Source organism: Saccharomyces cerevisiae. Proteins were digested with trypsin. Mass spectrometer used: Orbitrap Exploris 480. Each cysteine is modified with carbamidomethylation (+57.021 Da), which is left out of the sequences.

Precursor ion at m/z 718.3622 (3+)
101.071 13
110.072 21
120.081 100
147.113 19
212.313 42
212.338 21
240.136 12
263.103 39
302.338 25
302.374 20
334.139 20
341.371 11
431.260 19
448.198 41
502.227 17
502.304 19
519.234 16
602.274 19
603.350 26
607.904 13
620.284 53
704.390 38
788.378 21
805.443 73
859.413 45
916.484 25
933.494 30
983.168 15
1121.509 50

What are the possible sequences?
{"FYHATPAAFDVQTTTANGIK": "99%"}

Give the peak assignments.
101.071 [Q immonium]; 110.072 [H immonium]; 120.081 [F immonium]; 147.113 [y1]; 240.136 [int PAA]; 263.103 [int FD]; 334.139 [int AFD]; 431.260 [y4]; 448.198 [b3]; 502.227 [int PAAFD]; 502.304 [y5]; 519.234 [b4]; 602.274 [b5-18]; 603.350 [y6]; 620.284 [b5]; 704.390 [y7]; 788.378 [b7]; 805.443 [y8]; 859.413 [b8]; 916.484 [y9-17]; 933.494 [y9]; 1121.509 [b10]

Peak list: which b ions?
b3, b4, b5, b7, b8 and b10.

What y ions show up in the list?
y1, y4, y5, y6, y7, y8 and y9.

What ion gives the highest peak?
Ion F immonium is the peak at m/z 120.081: the immonium ion of phenylalanine.

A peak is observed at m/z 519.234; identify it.
The ion b4 accounts for m/z 519.234: the first 4 residues (FYHA), charge 1+.